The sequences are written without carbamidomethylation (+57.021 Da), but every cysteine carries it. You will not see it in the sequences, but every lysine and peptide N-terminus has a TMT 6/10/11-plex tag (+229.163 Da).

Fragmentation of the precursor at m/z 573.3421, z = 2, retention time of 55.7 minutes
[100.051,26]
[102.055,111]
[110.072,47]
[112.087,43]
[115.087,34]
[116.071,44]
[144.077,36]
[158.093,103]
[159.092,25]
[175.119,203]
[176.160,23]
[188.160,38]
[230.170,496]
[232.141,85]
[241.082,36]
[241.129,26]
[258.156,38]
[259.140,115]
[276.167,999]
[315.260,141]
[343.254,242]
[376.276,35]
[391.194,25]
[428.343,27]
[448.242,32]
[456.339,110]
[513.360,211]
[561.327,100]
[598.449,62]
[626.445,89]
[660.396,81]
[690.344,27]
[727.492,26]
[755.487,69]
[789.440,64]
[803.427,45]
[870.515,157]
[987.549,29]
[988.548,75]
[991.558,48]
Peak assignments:
175.12 → y_1
276.17 → y_2
391.19 → y_3
690.34 → y_6
803.43 → y_7
343.25 → b_1
456.34 → b_2
513.36 → b_3
626.45 → b_4
755.49 → b_5
870.52 → b_6
158.09 → y_1-NH3
258.16 → y_2-H2O
259.14 → y_2-NH3
315.26 → a_1
428.34 → a_2
598.45 → a_4
727.49 → a_5
102.06 → E immonium
112.09 → R-NH3 immonium
230.17 → intact tag
Peptide: LLGLEDTR
Certainty: very strong
Competing matches: none
PTMs: only the fixed ones | Precursor mass error: +3.6 ppm | Matched intensity: 79% | Bonds covered: 7 of 7 | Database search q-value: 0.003 | Protein: Sarcalumenin (Srl, Q7TQ48) | Residues: 112-119 | Order not fixed by the main ion series: none

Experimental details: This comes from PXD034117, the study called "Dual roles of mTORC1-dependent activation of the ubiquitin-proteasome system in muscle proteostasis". Species sampled: Mus musculus. Sample details: material: skeletal muscle. The proteins had been digested by trypsin. Tandem mass spectra were obtained on Q Exactive HF.